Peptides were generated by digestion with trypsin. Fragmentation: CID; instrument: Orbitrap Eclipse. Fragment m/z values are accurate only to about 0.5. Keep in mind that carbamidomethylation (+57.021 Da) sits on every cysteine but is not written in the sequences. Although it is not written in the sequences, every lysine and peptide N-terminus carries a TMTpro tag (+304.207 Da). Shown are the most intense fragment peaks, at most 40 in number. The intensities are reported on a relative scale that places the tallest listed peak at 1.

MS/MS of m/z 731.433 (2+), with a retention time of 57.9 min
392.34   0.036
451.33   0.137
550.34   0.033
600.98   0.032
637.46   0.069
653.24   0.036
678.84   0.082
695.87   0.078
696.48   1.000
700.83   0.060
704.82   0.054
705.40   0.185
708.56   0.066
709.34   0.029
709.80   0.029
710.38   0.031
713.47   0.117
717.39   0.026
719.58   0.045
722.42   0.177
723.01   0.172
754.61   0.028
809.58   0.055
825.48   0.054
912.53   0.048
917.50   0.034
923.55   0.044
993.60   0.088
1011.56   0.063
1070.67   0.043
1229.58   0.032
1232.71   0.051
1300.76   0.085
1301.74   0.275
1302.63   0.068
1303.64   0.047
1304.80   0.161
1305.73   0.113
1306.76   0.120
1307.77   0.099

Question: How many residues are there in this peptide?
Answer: Residue count: 8.

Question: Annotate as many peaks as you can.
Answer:
y1 451.33
y2 550.34
y3 637.46
y4 708.56
y5 809.58
y6 923.55
y7 1070.67
b1 392.34
b5 825.48
b6 912.53
b7 1011.56
b7-18 993.60
precursor-18^2 722.42

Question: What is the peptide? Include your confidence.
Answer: {"SFNTASVK": 0.99}

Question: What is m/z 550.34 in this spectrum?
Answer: The signal at m/z 550.34 is annotated y2: the last 2 residues (VK), charge 1+.